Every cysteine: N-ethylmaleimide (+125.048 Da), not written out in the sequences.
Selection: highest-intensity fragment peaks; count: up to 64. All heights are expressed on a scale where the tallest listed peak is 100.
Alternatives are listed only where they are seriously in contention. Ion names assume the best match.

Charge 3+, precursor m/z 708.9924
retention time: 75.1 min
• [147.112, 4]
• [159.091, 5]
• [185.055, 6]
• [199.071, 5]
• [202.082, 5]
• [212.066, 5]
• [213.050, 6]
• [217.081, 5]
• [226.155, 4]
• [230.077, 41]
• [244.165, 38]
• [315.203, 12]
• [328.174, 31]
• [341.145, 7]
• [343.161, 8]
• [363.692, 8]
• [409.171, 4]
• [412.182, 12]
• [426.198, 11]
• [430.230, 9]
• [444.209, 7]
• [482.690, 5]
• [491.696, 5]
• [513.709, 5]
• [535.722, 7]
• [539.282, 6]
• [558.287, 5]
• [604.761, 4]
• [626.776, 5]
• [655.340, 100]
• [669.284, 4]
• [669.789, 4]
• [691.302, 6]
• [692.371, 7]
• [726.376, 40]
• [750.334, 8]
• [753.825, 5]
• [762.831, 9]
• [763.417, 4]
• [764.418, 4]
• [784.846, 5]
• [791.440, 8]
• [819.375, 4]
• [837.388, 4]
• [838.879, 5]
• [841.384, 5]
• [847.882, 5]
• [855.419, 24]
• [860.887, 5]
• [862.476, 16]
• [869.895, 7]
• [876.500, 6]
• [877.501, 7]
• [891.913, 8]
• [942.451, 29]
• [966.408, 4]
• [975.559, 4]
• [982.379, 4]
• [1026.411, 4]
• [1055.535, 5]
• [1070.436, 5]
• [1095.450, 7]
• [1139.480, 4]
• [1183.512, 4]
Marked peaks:
y1+: 147.112
y2+: 244.165
y3+: 315.203
y4+: 430.230
y5+: 558.287
y6+: 655.340
y6++: 328.174
y7+: 726.376
y7++: 363.692
y8+: 855.419
y9+: 942.451
y10+: 1055.535
y14++: 784.846
y15++: 841.384
y16++: 891.913
b2+: 230.077
b3+: 343.161
b4+: 444.209
b9+: 1070.436
b10+: 1183.512
y2-H2O+: 226.155
b2-H2O+: 212.066
b2-NH3+: 213.050
b4-H2O+: 426.198
b5-H2O+: 539.282
a2+: 202.082
int. SE-H2O: 199.071
int. SE: 217.081
int. PQD: 341.145
int. APQD: 412.182
imm(W): 159.091
Best candidate: DNLTLWTSDLSEAPQDAPK, carrying an aluminium ion in place of three protons (+23.958 Da) at an undetermined site - 0.90
From protein: RHTO0S02e05248g1_1 (RHTO0S_02e05248g, A0A061APK9) | Residues: 229-247 | Protein's organism: Rhodotorula toruloides

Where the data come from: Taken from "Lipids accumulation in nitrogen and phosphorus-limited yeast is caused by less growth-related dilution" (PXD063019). The study covers Yarrowia lipolytica and Rhodotorula toruloides. Conditions of this sample: strain: IFO0880; material: cells; method: label-free data-dependent acquisition, Orbitrap Fusion Lumos. Peptides were produced with trypsin as the protease. Fragmented using HCD.